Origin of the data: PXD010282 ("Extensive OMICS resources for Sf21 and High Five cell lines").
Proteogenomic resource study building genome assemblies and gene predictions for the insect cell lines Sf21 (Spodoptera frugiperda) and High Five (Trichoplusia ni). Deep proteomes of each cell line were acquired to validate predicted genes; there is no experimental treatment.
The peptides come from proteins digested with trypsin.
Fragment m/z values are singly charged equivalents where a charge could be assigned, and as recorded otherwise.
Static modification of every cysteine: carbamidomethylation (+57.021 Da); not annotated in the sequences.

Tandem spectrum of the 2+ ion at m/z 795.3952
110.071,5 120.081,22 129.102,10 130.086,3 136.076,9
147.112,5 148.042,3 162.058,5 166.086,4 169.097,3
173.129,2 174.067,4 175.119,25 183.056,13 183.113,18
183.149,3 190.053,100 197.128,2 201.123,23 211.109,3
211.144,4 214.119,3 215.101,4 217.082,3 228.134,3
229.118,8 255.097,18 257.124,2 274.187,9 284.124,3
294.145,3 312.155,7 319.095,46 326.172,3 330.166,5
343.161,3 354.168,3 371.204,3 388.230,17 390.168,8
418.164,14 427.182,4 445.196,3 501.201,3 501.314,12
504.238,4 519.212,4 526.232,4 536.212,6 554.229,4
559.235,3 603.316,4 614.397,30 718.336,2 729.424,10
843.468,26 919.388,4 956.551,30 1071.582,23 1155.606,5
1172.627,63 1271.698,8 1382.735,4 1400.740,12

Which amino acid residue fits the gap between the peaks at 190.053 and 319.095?
The two peaks differ by 129.042; this matches glutamate (E), residue mass 129.043.

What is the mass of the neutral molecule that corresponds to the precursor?
First m/z − 1.00728, then × 2: 1588.776 Da.

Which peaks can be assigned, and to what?
a1 162.06
int. VT-CO 173.13
y1 175.12
int. VT-H2O 183.11
b1 190.05
int. VT 201.12
int. EV-H2O 211.11
int. NV 214.12
int. TD 217.08
int. LN 228.13
int. EV 229.12
b2-CH4SO 255.10
y2 274.19
int. EVT-H2O 312.16
b2 319.10
int. EVT 330.17
int. DLN 343.16
b3-CH4SO 354.17
y3-NH3 371.20
y3 388.23
a3 390.17
b3 418.16
int. EVTD 445.20
b4-H2O 501.20
y4 501.31
b4 519.21
y5 614.40
y6 729.42
y7 843.47
y8 956.55
y9 1071.58
y10-NH3 1155.61
y10 1172.63
y11 1271.70
y12-H2O 1382.74
y12 1400.74

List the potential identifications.
[Acetyl]-M[Oxidation]EVTDLNDLLNVR
Match probability: 0.99
Other possibilities: none close

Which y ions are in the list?
y1, y2, y3, y4, y5, y6, y7, y8, y9, y10, y11 and y12.

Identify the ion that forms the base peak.
m/z 190.053 corresponds to b1, i.e. the first residue (M), charge 1+.

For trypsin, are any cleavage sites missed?
No, none.